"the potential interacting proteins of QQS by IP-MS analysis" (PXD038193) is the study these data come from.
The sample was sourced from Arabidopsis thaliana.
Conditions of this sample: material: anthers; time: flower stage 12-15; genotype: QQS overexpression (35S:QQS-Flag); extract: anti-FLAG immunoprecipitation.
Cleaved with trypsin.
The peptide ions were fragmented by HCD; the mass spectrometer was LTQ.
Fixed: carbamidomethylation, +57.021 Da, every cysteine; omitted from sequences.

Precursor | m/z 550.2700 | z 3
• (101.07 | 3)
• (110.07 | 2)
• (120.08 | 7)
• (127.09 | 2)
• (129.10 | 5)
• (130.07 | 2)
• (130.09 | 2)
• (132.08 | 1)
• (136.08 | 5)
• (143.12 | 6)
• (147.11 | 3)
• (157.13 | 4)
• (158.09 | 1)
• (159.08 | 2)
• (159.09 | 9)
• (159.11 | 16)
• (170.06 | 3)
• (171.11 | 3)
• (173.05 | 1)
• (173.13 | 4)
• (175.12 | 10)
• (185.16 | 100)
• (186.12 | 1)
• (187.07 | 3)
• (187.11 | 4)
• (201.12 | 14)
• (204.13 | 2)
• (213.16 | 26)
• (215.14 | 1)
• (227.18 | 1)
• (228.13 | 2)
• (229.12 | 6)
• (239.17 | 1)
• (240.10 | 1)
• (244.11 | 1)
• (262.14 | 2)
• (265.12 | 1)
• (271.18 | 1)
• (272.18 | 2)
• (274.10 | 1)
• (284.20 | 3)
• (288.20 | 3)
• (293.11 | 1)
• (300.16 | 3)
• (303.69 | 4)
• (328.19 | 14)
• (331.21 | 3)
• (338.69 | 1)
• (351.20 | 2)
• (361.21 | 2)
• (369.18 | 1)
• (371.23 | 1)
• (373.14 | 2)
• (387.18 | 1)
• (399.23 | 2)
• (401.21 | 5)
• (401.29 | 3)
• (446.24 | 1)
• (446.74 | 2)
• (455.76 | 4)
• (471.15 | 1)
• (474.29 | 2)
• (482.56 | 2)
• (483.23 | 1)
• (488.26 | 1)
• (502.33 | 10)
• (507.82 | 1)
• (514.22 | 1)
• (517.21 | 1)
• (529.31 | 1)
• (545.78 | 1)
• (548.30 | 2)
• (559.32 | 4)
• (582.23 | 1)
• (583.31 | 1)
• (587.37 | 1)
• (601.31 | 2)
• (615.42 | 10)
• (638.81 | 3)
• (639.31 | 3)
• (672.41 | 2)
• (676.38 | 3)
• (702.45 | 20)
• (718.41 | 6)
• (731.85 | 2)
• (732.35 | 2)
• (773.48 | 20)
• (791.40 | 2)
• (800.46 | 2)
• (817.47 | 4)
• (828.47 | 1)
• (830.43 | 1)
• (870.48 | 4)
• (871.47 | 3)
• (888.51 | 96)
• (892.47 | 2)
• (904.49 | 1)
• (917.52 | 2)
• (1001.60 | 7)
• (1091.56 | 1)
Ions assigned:
y1	175.12
y3	401.21
y4	529.31
y5	676.38
y5^2+	338.69
y6	791.40
y7	904.49
y9^2+	545.78
y11^2+	638.81
y12^2+	731.85
b2	187.11
y1-NH3	158.09
a2	159.11
immonium F	120.08
immonium W	159.09
y11^2+ 13C	639.31
y12^2+ 13C	732.35
Ranking:
- SVWGEDALDFKPER (probable)
Calculated mass: 1647.7893 Da | Precursor mass error: -0.7 ppm | Matched intensity: 13% | Bonds covered: 9 of 13 | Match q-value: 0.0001 | Observed mass: 1647.788 Da | Order not fixed by the main ion series: S1-V2, G4-E5, D6-A7, P12-E13